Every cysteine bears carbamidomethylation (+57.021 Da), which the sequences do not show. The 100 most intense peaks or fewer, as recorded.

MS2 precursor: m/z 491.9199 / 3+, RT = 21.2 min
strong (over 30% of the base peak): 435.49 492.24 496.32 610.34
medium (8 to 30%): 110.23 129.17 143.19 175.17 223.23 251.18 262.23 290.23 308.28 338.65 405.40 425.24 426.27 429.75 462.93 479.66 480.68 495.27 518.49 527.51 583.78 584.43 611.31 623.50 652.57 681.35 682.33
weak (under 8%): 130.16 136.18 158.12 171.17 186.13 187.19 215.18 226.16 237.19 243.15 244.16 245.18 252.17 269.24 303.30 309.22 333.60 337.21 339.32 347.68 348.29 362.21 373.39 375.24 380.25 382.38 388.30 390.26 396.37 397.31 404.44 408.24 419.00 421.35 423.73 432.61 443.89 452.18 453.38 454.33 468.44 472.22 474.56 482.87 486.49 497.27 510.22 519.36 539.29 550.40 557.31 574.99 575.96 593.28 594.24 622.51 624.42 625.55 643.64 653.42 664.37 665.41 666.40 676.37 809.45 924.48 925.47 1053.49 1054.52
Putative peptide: AVHLEDKANAYSR
Est. probability: 99%
Chemical formula: C63H100N20O21
Mass error: +0.5 ppm
Share of listed intensity explained: 57%
Bonds covered: 11 of 12
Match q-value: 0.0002
Order taken from the database: A1-V2
Fragment ions: 175.17 (y1); 262.23 (y2); 425.24 (y3); 496.32 (y4); 610.34 (y5); 681.35 (y6); 809.45 (y7); 405.40 (y7++); 924.48 (y8); 462.93 (y8++); 1053.49 (y9); 527.51 (y9++); 583.78 (y10++); 652.57 (y11++); 435.49 (y11+++); 171.17 (b2); 308.28 (b3); 421.35 (b4); 550.40 (b5); 665.41 (b6); 158.12 (y1-NH3); 244.16 (y2-H2O); 408.24 (y3-NH3); 593.28 (y5-NH3); 518.49 (y9-H2O++); 290.23 (b3-H2O); 143.19 (a2); 110.23 (imm. H); 136.18 (imm. Y); 497.27 (y4 isotope); 611.31 (y5 isotope); 666.40 (b6 isotope); 682.33 (y6 isotope); 925.47 (y8 isotope); 1054.52 (y9 isotope)

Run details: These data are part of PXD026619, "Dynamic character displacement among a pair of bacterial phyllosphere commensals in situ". Species in the dataset: Rhizobium sp. Leaf68 and Sphingomonas sp. Leaf257. The peptides result from digestion with trypsin. For these measurements the instrument was Orbitrap Fusion and fragmentation was done by HCD. The fragment scans are low resolution (about ±0.5 m/z).